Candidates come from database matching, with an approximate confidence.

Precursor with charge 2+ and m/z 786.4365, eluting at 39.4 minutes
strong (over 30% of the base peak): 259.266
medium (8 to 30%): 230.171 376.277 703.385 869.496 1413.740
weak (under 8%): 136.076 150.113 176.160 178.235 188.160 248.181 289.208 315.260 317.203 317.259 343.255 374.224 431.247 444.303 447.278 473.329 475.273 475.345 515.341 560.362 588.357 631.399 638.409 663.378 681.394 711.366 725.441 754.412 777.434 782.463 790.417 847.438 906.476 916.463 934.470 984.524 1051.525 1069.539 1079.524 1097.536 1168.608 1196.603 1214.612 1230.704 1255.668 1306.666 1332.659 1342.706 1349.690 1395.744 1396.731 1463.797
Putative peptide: (+229.16)-SGTLDSGSYVK(+229.16)
Probability correct: 0.99
Modifications: a TMT 6/10/11-plex tag on the N-terminus and a TMT 6/10/11-plex tag on K11
Bond coverage: 10 of 10
Source protein: Elongation factor G (fusA, P80868)
Location: 331-341
Taxon: Bacillus subtilis
Precursor neutral mass: 1570.858 Da
Order not shown by the fragments: none
Labelled peaks: {"y1 +K(+229.16)": 376.277, "y2 +V": 475.345, "y3 +Y": 638.409, "y4 +S": 725.441, "y5 +G": 782.463, "y6 +S": 869.496, "y7 +D": 984.524, "y10 +GTL": 1255.668, "b1 +(+229.16)-S": 317.203, "b2 +G": 374.224, "b3 +T": 475.273, "b4 +L": 588.357, "b5 +D": 703.385, "b6 +S": 790.417, "b7 +G": 847.438, "b8 +S": 934.470, "b9 +Y": 1097.536, "b10 +V": 1196.603, "b8-H2O": 916.463, "b9-H2O": 1079.524, "a1": 289.208, "a3": 447.278, "a4": 560.362, "a8": 906.476, "a9": 1069.539, "a10": 1168.608, "prec-H2O 2+": 777.434, "Y immonium": 136.076, "intact tag": 230.171}

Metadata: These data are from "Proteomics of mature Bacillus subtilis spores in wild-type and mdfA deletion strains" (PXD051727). Species sampled: Bacillus subtilis PY79. Sample conditions: strain: PY79; material: mature spores; extract: high pH reversed-phase peptide fraction; fraction: 4. Digestion protease: trypsin. The data come from Orbitrap Fusion.